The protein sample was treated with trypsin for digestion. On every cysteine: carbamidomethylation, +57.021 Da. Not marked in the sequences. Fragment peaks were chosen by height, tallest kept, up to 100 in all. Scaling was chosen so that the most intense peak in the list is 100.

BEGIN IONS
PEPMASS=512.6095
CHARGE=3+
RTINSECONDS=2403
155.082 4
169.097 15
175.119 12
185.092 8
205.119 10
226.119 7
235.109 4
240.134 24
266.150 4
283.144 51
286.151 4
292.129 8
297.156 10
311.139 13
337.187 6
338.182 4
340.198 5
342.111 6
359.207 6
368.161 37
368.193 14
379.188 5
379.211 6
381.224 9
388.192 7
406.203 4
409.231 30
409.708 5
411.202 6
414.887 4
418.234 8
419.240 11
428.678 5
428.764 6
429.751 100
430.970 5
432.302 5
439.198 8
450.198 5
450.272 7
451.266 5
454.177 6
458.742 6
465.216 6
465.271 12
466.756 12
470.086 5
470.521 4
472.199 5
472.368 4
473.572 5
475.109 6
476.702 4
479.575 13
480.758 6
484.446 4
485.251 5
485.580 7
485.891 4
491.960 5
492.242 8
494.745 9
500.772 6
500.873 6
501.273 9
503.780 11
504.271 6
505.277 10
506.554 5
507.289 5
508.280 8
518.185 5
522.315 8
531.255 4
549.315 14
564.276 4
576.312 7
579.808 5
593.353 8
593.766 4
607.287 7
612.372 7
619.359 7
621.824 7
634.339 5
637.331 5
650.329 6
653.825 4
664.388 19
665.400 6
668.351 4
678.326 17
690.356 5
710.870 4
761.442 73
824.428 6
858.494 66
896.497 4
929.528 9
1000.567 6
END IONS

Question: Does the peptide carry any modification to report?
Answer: No, nothing to report.

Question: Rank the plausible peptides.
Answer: FYGAPAAPPAALPHR
Confidence: very high, 99%

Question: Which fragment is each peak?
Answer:
ion	m/z
y1	175.119
y3	409.231
y3++	205.119
y4	522.315
y5	593.353
y6	664.388
y7	761.442
y7++	381.224
y8	858.494
y8++	429.751
y9	929.528
y9++	465.271
y10	1000.567
y11++	549.315
b2	311.139
b3	368.161
b4	439.198
b6	607.287
b7	678.326
a2	283.144
a4	411.202
a7	650.329
internal AP	169.097
internal GAP	226.119
internal APA	240.134
internal APP	266.150
internal YGA	292.129
internal GAPA	297.156
internal PAAP	337.187
internal ALPH	419.240
internal PPAAL	450.272
internal PAAPPA	505.277